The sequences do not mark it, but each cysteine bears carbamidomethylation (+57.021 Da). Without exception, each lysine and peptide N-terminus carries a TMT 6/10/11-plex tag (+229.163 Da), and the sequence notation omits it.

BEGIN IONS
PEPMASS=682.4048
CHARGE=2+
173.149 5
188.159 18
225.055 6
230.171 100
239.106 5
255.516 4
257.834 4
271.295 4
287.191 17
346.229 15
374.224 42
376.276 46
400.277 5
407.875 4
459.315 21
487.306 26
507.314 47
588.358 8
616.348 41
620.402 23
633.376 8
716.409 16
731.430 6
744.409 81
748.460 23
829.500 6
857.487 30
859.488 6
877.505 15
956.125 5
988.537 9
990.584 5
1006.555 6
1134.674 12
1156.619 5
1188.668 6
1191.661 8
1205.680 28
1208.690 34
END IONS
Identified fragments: 230.171 intact tag; 287.191 b(1); 346.229 a(2); 374.224 b(2); 376.276 y(1); 459.315 a(3); 487.306 b(3); 507.314 y(2); 588.358 a(4); 616.348 b(4); 620.402 y(3); 716.409 a(5); 731.430 y(4)-NH3; 744.409 b(5); 748.460 y(4); 829.500 a(6); 857.487 b(6); 859.488 y(5)-H2O; 877.505 y(5); 988.537 b(7); 990.584 y(6)
Candidates, best first:
1. GSLEQIMK: confident
Chemical formula: C54[13C]8H108N12[15N]2O17S; Monoisotopic mass: 1362.7947 Da; Source protein: Serine/threonine-protein kinase MARK1 (MARK1, Q9P0L2); Species: Homo sapiens; Measured neutral mass: 1362.795 Da

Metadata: The specimen is from Homo sapiens. Recorded for this sample: material: lysate mix of HEK293, K-562, HepG2 cells and placenta; method: kinobeads pull-down, TMT labelled. Digestion protease: trypsin.